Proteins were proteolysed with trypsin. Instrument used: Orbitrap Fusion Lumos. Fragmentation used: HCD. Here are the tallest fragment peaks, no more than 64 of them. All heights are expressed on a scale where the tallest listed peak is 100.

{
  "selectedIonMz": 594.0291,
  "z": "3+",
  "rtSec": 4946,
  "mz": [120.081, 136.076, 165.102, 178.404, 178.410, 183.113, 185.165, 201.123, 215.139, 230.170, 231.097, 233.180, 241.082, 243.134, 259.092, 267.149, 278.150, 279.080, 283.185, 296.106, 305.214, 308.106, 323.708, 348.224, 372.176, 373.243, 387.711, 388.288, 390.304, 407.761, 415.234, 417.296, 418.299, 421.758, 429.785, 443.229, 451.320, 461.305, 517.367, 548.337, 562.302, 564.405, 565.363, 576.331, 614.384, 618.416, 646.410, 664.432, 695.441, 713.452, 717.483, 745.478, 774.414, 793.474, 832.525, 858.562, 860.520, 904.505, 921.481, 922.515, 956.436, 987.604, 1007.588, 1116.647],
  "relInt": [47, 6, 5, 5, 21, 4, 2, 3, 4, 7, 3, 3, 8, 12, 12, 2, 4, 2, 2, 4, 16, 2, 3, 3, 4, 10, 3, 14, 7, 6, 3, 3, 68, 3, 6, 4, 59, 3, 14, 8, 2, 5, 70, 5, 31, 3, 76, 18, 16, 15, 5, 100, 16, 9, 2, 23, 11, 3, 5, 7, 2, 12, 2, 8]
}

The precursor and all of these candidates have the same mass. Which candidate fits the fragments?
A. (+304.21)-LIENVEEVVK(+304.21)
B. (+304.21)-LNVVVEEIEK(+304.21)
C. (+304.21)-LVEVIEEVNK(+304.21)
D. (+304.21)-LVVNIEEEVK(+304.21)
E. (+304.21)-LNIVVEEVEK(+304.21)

The answer is C. Ion matches (b and y): 2 for A, 2 for B, 13 for C, 3 for D and 2 for E.

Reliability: near certain
Peak assignments:
int(IE-CO) 215.14
int(EE-CO) 231.10
int(EE-H2O) 241.08
int(IE) 243.13
int(EE) 259.09
y2++ 283.19
tag ion 305.21
int(IEE) 372.18
a1 390.30
b1 418.30
y1 451.32
b2 517.37
y2-NH3 548.34
y2 565.36
a3 618.42
b3 646.41
y3 664.43
a4 717.48
b4 745.48
y4 793.47
b5 858.56
y5-H2O 904.51
y5 922.52
b6 987.60
b7 1116.65